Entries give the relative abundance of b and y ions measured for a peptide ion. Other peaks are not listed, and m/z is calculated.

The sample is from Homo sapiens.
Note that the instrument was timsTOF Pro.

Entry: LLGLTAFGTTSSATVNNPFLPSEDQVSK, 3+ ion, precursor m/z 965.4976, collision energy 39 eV
445.217  999 (y8++), 889.426  635 (y8+),
716.434  605 (b7+), 680.841  600 (y12++),
737.862  580 (y13++), 873.439  556 (y16++),
623.819  537 (y11++), 1149.615  409 (b12+),
1002.510  389 (y9+), 576.299  374 (y5+),
1246.631  344 (y11+), 461.272  340 (y4+),
569.366  340 (b6+), 1360.674  330 (y12+),
792.373  280 (y7+), 705.341  261 (y6+),
874.503  261 (b9+), 960.471  236 (y18++),
1090.029  187 (y21++), 498.329  167 (b5+),
1149.579  153 (y10+)

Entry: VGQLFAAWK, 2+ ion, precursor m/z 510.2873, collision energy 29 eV
622.335  999 (y5+), 920.499  890 (y8+),
735.419  876 (y6+), 333.192  854 (y2+),
285.156  818 (b3+), 404.229  688 (y3+),
475.266  391 (y4+), 863.477  282 (y7+)

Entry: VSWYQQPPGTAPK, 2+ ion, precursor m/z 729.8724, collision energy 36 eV
667.377  999 (y7+), 373.187  748 (b3+),
923.495  404 (y9+), 1086.558  355 (y10+),
473.272  338 (y5+), 536.250  313 (b4+),
416.250  289 (y4+), 795.436  275 (y8+),
570.325  209 (y6+), 664.309  209 (b5+),
792.367  122 (b6+), 1215.579  66 (b11+)

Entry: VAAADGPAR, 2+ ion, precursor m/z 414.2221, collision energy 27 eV
246.156  999 (y2+), 400.230  697 (y4+),
728.369  609 (y8+), 428.214  587 (b5+),
485.235  555 (b6+), 343.209  395 (y3+)

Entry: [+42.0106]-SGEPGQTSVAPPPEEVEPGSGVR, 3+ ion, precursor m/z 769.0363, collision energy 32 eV
286.661  999 (y6++), 675.338  742 (y13++),
995.497  426 (y20++), 918.460  408 (y18++),
413.167  371 (b4+), 699.294  371 (b7+),
578.286  356 (y11++), 626.812  356 (y12++),
854.431  356 (y17++), 1058.511  353 (y10+),
316.114  338 (b3+), 929.469  268 (y9+),
572.315  246 (y6+), 701.358  224 (y7+),
1252.617  220 (y12+), 1349.670  202 (y13+),
1155.564  88 (y11+)

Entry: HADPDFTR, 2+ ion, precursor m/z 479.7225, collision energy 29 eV
635.315  999 (y5+), 423.235  446 (y3+),
821.379  393 (y7+), 209.103  328 (b2+),
324.130  315 (b3+), 750.342  295 (y6+),
536.210  245 (b5+), 276.167  223 (y2+),
683.278  135 (b6+), 538.262  108 (y4+)